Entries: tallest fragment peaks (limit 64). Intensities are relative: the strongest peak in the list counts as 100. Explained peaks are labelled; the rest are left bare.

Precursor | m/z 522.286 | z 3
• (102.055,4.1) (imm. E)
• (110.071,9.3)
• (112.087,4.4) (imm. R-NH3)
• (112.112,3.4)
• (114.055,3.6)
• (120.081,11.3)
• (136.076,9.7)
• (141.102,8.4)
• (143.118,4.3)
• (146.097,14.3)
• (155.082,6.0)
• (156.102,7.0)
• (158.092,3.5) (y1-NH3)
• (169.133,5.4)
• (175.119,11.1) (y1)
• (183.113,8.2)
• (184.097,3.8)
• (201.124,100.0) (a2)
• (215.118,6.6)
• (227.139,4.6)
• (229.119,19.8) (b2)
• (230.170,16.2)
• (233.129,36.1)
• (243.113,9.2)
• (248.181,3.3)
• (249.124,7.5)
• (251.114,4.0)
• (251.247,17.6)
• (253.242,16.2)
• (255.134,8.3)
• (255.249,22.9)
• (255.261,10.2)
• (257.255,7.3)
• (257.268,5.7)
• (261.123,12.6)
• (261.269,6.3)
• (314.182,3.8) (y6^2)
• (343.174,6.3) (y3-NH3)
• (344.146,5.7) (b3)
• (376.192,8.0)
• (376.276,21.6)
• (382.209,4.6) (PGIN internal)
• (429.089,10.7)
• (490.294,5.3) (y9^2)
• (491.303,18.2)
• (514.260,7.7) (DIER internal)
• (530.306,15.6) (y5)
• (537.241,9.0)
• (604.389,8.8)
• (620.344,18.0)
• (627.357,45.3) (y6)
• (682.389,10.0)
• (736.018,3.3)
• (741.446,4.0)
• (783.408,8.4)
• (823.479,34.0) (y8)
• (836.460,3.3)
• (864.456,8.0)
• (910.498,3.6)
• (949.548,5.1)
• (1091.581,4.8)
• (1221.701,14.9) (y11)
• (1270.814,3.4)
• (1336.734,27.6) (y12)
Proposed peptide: DLDIERPVPGINAR
Chance of being right: 99%
Molecular formula: C67H113N21O22; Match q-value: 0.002; Precursor neutral mass: 1563.836 Da; Order not shown by the fragments: D1-L2, I4-E5, P7-V8, G10-A13

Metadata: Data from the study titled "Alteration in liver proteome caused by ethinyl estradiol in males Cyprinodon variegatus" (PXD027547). Sample origin: Cyprinodon variegatus. Sample conditions: run type: fraction series; material: liver; sex: male; TMT mix: 5 ethinyl estradiol 100 ng/L pools and 5 solvent control (DMSO) pools; time: 7 days exposure. Proteolytic enzyme: trypsin. Instrument | LTQ Orbitrap Elite.